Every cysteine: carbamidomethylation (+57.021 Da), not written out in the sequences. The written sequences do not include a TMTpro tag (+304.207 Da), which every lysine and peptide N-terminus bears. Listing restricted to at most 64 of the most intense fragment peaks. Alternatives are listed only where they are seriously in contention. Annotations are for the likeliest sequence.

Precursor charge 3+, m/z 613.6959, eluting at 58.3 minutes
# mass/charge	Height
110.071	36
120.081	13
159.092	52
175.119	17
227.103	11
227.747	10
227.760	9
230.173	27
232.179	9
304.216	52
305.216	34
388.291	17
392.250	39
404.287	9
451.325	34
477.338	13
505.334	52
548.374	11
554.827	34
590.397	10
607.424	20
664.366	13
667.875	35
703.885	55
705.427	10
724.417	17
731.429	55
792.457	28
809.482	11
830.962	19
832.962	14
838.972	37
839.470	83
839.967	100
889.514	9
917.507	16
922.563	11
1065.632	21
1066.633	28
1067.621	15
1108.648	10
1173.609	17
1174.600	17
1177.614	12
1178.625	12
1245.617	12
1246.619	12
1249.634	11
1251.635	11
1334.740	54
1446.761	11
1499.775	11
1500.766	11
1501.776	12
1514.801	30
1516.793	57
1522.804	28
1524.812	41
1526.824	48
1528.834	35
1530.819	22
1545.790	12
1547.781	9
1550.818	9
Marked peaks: 451.325 [y1], 607.424 [y2], 304.216 [y2++], 809.482 [y4], 922.563 [y5], 1108.648 [y6], 554.827 [y6++], 1334.740 [y8], 667.875 [y8++], 724.417 [y9++], 392.250 [b1], 505.334 [b2], 731.429 [b4], 917.507 [b5], 590.397 [y2-NH3], 705.427 [y3-NH3], 792.457 [y4-NH3], 477.338 [a2], 889.514 [a5], 159.092 [immonium W], 305.216 [intact tag]
Candidate: SLPEWLSDRK [0.99]
Mods: only the fixed ones
Share of listed intensity explained: 38%
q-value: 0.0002
From protein: Nucleolar protein 10 (NOL10, Q9BSC4)
Protein positions: 19-28
Species: Homo sapiens
Neutral mass: 1838.066 Da
Residues whose order the peaks leave open: P3-E4, S7-D8

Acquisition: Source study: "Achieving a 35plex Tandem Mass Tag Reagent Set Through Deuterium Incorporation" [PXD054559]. The analysed material came from Homo sapiens. Recorded for this sample: material: cells. The digesting enzyme was trypsin. Tandem mass spectra were obtained by HCD.